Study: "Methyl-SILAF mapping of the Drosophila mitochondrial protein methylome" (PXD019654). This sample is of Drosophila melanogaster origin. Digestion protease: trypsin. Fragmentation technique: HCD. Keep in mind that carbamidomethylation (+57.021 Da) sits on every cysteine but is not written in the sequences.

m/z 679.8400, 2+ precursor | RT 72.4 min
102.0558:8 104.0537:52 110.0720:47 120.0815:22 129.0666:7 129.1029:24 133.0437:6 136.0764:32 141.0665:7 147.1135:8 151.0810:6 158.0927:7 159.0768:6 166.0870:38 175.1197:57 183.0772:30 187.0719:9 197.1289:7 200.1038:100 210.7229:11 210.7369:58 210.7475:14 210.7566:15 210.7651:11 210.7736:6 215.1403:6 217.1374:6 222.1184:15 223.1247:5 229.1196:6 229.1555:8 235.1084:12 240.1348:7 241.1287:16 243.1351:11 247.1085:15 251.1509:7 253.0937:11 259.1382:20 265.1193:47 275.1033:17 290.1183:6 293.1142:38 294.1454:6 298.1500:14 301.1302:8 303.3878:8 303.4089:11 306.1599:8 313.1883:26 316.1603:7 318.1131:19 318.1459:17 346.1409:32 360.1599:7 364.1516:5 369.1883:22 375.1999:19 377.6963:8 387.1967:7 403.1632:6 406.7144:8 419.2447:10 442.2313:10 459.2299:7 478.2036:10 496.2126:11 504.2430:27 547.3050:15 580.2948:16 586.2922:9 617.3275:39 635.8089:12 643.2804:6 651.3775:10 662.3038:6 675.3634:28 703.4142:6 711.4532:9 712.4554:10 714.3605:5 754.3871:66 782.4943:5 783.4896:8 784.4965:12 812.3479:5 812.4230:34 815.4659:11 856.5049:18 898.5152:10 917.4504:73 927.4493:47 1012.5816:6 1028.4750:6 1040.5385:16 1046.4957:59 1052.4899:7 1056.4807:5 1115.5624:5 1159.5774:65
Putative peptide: AQLEYHLEAER (prob. 99%)
Modified residues: none; Precursor error: +2.1 ppm; Share of listed intensity explained: 49%; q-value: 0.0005; From protein: MICOS complex subunit Mic60 (Mitofilin, P91928); Taxon: Drosophila melanogaster; Observed mass: 1357.665 Da; Order not shown by the fragments: A1-Q2, A9-E10
Marked peaks: immonium E = 102.0558, immonium H = 110.0720, immonium Y = 136.0764, y1-NH3 = 158.0927, y1 = 175.1197, b2-NH3 = 183.0772, b2 = 200.1038, internal-LE-CO = 215.1403, internal-LE = 243.1351, internal-HL = 251.1509, internal-EY-CO = 265.1193, internal-EY-H2O = 275.1033, internal-EY = 293.1142, internal-YH = 301.1302, b3 = 313.1883, y6-NH3^2 = 369.1883, y3 = 375.1999, y6^2 = 377.6963, b4 = 442.2313, y7^2 = 459.2299, y4 = 504.2430, y9^2 = 580.2948, y5 = 617.3275, y10-NH3^2 = 635.8089, y6 = 754.3871, y7 = 917.4504, y8-H2O = 1028.4750, y8 = 1046.4957, y9 = 1159.5774
Further peaks fit a co-eluting peptide: ADMIDHQQLMR, 2+, precursor 679.33. Ions: b2 = 187.0719, y2 = 306.1599, b3 = 318.1131, y3 = 419.2447, y4 = 547.3050, y5 = 675.3634, y6 = 812.4230, y7 = 927.4493, y8 = 1040.5385, b9 = 1052.4899